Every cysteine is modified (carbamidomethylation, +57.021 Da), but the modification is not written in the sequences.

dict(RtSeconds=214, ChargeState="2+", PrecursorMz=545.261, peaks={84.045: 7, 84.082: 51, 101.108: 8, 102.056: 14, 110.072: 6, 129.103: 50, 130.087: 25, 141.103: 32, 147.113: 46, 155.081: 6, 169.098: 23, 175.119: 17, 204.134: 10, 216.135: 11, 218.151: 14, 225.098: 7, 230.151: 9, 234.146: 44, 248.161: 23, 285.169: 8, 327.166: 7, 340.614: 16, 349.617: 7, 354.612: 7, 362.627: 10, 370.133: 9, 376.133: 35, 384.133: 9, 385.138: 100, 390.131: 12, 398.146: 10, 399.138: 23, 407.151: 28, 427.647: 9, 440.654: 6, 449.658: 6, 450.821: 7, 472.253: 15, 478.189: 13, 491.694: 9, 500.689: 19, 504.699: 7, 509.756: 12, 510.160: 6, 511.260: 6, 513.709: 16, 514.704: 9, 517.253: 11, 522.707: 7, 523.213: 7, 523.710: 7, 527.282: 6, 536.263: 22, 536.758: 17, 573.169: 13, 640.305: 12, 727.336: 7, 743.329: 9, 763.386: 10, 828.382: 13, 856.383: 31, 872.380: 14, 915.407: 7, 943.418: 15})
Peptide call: RQPEESESK [0.99]
Modifications: none
Calculated monoisotopic mass: 1088.5098 Da
Bond coverage: 6 of 8
Protein: Protein SON (SON, P18583)
Position in protein: 131-139
Neutral mass: 1088.507 Da
Stretches of unproven order: R1-Q2, P3-E4
Fragment assignments: 147.113 = y1, 234.146 = y2, 285.169 = b2, 511.260 = b4, 640.305 = b5, 727.336 = b6, 856.383 = b7, 943.418 = b8, 129.103 = y1-H2O, 130.087 = y1-NH3, 216.135 = y2-H2O, 915.407 = y8-H2O, 828.382 = a7, 536.263 = parent-H2O++, 536.758 = parent-NH3++, 84.045 = imm. E-H2O, 84.082 = imm. K-NH3, 101.108 = imm. K, 102.056 = imm. E

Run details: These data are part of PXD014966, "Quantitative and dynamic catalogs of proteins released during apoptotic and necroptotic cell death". The sample was obtained from Homo sapiens. The proteins were cleaved with trypsin. Ions fragmented via HCD.